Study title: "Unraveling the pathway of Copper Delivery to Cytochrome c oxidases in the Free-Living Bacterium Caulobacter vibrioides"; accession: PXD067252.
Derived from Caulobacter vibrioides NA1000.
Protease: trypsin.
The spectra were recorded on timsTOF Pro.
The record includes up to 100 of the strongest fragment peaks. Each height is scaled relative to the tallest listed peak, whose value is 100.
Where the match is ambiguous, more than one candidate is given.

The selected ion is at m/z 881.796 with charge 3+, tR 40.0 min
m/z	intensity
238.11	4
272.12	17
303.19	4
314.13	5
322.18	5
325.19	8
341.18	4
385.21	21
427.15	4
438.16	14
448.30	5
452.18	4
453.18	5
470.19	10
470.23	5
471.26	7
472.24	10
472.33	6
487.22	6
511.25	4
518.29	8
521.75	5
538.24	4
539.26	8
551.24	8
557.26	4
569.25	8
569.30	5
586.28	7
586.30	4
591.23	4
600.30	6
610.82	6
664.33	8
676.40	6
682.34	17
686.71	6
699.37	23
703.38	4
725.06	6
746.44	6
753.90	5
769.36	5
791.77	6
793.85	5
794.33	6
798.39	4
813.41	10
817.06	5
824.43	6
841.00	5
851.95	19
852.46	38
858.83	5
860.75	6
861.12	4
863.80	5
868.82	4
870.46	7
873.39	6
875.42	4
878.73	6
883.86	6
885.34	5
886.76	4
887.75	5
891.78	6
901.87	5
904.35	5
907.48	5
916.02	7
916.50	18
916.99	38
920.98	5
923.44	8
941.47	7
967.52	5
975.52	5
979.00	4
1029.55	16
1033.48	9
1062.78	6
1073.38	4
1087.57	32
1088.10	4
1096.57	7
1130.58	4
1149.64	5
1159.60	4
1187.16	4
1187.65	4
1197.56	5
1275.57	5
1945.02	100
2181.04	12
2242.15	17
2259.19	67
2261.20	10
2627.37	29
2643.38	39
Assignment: GDVLSNINGAPVTSVADVTSAVETAKK
P(correct): 0.90
Elemental formula: C112H191N31O42
Calculated mass: 2642.3763 Da
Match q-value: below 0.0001
Protein: DegP/HtrA-family serine protease (CCNA_02846, A0A0H3CA51)
Peaks accounted for: 272.12 = b3 | 325.19 = internal GAPV | 385.21 = b4 | 472.24 = b5 | 569.25 = b6-NH3 | 586.28 = b6 | 682.34 = b7-NH3 | 699.37 = b7 | 703.38 = y14^2 | 746.44 = y7 | 753.90 = y15^2 | 813.41 = b8 | 851.95 = y17^2 | 852.46 = y17^2 iso1 | 907.48 = y19-NH3^2 | 916.50 = y9-H2O | 923.44 = b10-H2O | 941.47 = b10 | 1029.55 = y21^2 | 1945.02 = y20 | 2242.15 = y23-NH3 | 2259.19 = y23 | 2643.38 = precursor